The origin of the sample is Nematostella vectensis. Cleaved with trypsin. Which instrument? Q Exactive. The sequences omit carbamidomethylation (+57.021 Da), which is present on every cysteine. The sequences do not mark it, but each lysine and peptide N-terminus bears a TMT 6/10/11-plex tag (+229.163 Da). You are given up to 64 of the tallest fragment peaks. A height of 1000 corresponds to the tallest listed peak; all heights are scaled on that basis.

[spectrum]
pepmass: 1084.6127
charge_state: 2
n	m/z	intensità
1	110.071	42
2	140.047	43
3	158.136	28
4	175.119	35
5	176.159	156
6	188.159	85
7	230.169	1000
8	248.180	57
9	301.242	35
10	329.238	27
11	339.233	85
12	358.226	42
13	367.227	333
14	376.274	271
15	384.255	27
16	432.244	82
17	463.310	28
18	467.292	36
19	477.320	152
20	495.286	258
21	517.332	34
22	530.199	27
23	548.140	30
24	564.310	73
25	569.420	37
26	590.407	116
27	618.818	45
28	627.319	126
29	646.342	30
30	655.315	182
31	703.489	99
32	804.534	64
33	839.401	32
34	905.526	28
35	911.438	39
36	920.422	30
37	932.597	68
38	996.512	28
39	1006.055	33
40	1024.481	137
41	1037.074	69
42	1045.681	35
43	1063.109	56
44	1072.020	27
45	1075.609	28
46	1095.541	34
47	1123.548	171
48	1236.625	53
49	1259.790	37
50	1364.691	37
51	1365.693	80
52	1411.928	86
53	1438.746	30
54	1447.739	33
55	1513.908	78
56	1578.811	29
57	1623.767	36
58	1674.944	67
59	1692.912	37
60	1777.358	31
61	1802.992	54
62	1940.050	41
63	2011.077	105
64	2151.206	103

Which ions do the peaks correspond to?
376.274 -> y1, 477.320 -> y2, 590.407 -> y3, 703.489 -> y4, 804.534 -> y5, 932.597 -> y6, 1045.681 -> y7, 1513.908 -> y12, 367.227 -> b1, 495.286 -> b2, 655.315 -> b3, 839.401 -> b5, 1024.481 -> b7, 1123.548 -> b8, 1236.625 -> b9, 618.818 -> b9(2+), 1364.691 -> b10, 1578.811 -> b12, 1447.739 -> b11-18, 339.233 -> a1, 467.292 -> a2, 627.319 -> a3, 1075.609 -> precursor-18(2+), 110.071 -> imm. H, 230.169 -> intact tag

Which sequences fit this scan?
HQCPSANVLQTLLTK
Assignment confidence: very high, 99%
Alternatives: none found

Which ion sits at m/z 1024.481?
The peak at m/z 1024.481 is the ion b7, which here means the first 7 residues (HQCPSAN), charge 1+.

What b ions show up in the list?
b1, b2, b3, b5, b7, b8, b9, b10 and b12.